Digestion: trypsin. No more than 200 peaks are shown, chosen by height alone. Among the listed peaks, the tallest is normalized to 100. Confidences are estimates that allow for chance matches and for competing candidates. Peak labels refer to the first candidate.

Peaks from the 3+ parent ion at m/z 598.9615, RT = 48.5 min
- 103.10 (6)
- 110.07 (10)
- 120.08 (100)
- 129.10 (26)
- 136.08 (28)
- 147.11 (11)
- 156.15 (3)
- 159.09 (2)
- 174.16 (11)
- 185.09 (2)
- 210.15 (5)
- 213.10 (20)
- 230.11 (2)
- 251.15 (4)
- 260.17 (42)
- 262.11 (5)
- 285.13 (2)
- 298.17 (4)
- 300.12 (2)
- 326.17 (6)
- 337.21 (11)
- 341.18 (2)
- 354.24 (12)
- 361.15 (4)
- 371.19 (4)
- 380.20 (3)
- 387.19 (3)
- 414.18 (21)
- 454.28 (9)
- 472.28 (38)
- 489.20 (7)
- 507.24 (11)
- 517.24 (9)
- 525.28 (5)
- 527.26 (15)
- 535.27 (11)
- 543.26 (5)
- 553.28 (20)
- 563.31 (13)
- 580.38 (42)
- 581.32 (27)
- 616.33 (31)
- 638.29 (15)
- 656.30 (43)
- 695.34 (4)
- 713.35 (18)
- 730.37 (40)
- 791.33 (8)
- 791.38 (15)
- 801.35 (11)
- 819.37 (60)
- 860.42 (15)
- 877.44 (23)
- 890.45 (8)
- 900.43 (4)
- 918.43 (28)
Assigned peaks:
147.11 y1
472.28 y4
616.33 y6
730.37 y7
877.44 y8
414.18 b3
527.26 b4
656.30 b5
819.37 b6
918.43 b7
129.10 y1-H2O
713.35 y7-NH3
860.42 y8-NH3
638.29 b5-H2O
801.35 b6-H2O
900.43 b7-H2O
791.38 a6
890.45 a7
185.09 SP internal
251.15 HL internal
285.13 FH internal
300.12 SPD internal
326.17 PDI internal
543.26 HLEY internal
110.07 immonium H
120.08 immonium F
136.08 immonium Y
ID: EFHLEYVFNGSPDIK
Estimated confidence: very high, 99%
Close rivals: none found
Formula: C84H119N19O25
Calculated monoisotopic mass: 1793.8625 Da
Mass error: +0.1 ppm
Share of listed intensity explained: 66%
Bond coverage: 9 of 14
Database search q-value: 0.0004
Precursor neutral mass: 1793.863 Da
Termini: one end was not made by the enzyme